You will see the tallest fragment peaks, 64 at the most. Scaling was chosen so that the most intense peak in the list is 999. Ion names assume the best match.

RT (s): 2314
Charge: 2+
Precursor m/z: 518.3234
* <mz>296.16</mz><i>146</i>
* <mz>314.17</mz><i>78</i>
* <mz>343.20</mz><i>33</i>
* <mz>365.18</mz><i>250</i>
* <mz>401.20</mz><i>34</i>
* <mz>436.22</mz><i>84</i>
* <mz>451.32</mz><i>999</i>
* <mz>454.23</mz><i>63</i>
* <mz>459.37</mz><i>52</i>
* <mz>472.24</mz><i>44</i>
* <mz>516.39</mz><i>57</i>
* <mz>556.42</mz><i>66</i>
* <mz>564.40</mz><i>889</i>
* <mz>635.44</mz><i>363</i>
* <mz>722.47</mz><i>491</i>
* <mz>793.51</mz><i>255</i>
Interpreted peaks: 451.32 y1, 564.40 y2, 635.44 y3, 722.47 y4, 793.51 y5, 314.17 b3, 401.20 b4, 472.24 b5, 296.16 b3-H2O, 454.23 b5-H2O, 343.20 internal LASA
Candidates, best first:
* ELASALK(+304.21), very likely, 95%
Modified residues: a TMTpro tag on K7
Precursor error: +2.5 ppm
Intensity explained: 87%
Bond coverage: 5 of 6
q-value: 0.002
Order not shown by the fragments: E1-L2

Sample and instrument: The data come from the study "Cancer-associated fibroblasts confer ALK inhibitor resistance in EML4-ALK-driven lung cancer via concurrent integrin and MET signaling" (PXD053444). Material from Homo sapiens was analysed. Experimental condition: run type: fraction series; extract: whole proteome (no phospho-enrichment); tmt channels: vehicle (DMSO) or ALK inhibitor (AL1), monoculture or coculture with fibroblasts, 4 replicates each; fraction: 09. The enzyme used for digestion was trypsin. Instrument = Q Exactive.